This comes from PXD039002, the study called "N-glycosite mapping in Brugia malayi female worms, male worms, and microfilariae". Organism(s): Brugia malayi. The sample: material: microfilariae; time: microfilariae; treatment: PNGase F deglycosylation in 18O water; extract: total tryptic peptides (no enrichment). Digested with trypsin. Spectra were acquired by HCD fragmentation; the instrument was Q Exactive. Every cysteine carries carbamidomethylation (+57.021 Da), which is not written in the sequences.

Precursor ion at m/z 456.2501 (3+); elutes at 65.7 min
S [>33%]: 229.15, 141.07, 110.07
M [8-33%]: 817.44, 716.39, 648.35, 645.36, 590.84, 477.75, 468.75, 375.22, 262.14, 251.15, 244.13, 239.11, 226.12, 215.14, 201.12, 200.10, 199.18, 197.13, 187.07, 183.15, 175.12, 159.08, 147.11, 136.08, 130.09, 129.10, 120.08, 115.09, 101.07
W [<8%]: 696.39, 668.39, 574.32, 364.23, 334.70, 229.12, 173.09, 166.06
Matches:
1. ADLIHTAAAQLDK - 99%
Monoisotopic mass: 1365.7252 Da
Precursor error: +2.4 ppm
Intensity explained: 63%
Backbone bonds with an ion: 10 of 12
Species: Brugia malayi
Measured neutral mass: 1365.728 Da
Peak annotations: 101.07 immonium Q, 110.07 immonium H, 129.10 y1-H2O, 130.09 y1-NH3, 147.11 y1, 159.08 a2, 173.09 int TA, 187.07 b2, 200.10 int AQ, 201.12 int DL-CO, 229.12 int DL, 239.11 int HT, 244.13 y2-H2O, 251.15 int IH, 262.14 y2, 364.23 int LIH, 375.22 y3, 468.75 y9-H2O++, 477.75 y9++, 574.32 y5, 590.84 y11++, 645.36 y6, 648.35 y12++, 716.39 y7, 817.44 y8